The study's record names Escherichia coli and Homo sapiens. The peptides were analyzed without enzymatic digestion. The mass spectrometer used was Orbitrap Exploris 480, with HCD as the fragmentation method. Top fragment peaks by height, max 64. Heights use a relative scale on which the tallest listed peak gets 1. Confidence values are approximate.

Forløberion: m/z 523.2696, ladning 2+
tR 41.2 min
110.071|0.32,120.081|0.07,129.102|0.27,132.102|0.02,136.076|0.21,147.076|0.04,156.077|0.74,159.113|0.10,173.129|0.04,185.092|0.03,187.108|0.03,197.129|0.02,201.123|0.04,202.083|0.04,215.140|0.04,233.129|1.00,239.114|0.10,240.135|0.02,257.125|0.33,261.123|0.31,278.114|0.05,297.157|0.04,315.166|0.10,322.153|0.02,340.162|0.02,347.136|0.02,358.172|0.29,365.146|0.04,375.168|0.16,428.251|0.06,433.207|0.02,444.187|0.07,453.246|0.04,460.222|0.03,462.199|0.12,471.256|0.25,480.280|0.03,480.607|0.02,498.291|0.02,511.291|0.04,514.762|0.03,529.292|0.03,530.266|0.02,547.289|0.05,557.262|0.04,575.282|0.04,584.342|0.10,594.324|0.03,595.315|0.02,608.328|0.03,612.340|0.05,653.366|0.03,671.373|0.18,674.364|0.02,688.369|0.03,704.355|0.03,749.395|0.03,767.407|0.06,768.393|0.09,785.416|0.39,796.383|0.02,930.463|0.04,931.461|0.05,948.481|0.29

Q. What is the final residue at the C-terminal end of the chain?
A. Histidine, i.e. H.

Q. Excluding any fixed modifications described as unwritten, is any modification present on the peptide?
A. The answer is no.

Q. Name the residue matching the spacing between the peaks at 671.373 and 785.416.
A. Measured gap 114.043 versus residue mass 114.043: a match to asparagine (N).

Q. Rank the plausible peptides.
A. PYNSILTTH
Probability: 0.99

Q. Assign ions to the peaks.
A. 110.07 (imm H), 136.08 (imm Y), 156.08 (y1), 173.13 (internal-SI-28), 197.13 (internal-LT-18), 201.12 (internal-SI), 202.08 (internal-NS), 215.14 (internal-LT), 233.13 (a2), 239.11 (y2-18), 257.13 (y2), 261.12 (b2), 278.11 (internal-YN), 297.16 (internal-NSI-18), 315.17 (internal-NSI), 340.16 (y3-18), 347.14 (internal-YNS-18), 358.17 (y3), 365.15 (internal-YNS), 375.17 (b3), 428.25 (internal-NSIL), 444.19 (b4-18), 453.25 (y4-18), 462.20 (b4), 471.26 (y4), 514.76 (precursor-17^2), 547.29 (a5), 575.28 (b5), 584.34 (y5), 653.37 (y6-18), 671.37 (y6), 688.37 (b6), 767.41 (y7-18), 768.39 (y7-17), 785.42 (y7), 930.46 (y8-18), 931.46 (y8-17), 948.48 (y8)

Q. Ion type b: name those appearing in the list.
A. b2, b3, b4, b5 and b6.

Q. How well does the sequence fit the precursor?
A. The calculated m/z comes out at 523.2693, for an error of +0.6 ppm.

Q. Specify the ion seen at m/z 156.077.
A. Identity of m/z 156.077: y1 - the last residue (H), charge 1+.